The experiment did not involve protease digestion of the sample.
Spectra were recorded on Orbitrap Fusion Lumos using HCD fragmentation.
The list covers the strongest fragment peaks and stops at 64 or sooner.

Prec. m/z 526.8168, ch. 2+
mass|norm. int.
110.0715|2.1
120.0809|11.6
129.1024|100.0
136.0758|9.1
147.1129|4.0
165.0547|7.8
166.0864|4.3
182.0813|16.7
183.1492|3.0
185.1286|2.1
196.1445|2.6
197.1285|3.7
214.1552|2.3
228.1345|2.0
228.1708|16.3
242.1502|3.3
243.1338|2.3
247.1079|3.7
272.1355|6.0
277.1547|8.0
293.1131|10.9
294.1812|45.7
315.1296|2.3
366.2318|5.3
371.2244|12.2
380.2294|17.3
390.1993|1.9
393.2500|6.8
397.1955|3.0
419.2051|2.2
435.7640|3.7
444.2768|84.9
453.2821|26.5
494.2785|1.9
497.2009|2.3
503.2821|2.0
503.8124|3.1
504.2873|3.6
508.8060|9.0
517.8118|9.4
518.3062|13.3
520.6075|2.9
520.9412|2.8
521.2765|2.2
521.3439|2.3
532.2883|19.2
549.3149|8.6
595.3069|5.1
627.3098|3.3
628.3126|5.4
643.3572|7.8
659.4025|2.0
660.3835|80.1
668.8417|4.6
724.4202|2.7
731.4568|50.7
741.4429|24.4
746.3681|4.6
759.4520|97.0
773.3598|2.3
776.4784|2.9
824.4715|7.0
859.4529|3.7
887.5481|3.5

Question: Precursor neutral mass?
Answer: It comes to 1051.619 Da, via (m/z − 1.00728) × 2.

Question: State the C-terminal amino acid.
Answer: F = phenylalanine.

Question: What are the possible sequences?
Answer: RDFLKVKF - 99%

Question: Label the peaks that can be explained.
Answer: b6 759.4520, b7^2 444.2768, b5 660.3835, a6 731.4568, y2 294.1812, b6-H2O 741.4429, b4 532.2883, b6^2 380.2294, internal KV 228.1708, precursor-NH3^2 518.3062, b6-H2O^2 371.2244, immonium F 120.0809, precursor-H2O^2 517.8118, y2-NH3 277.1547, b5-NH3 643.3572, y3 393.2500, b2 272.1355, y1 166.0864, b7-NH3^2 435.7640, b7 887.5481, y4 521.3439, b3 419.2051

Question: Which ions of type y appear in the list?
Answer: y1, y2, y3 and y4.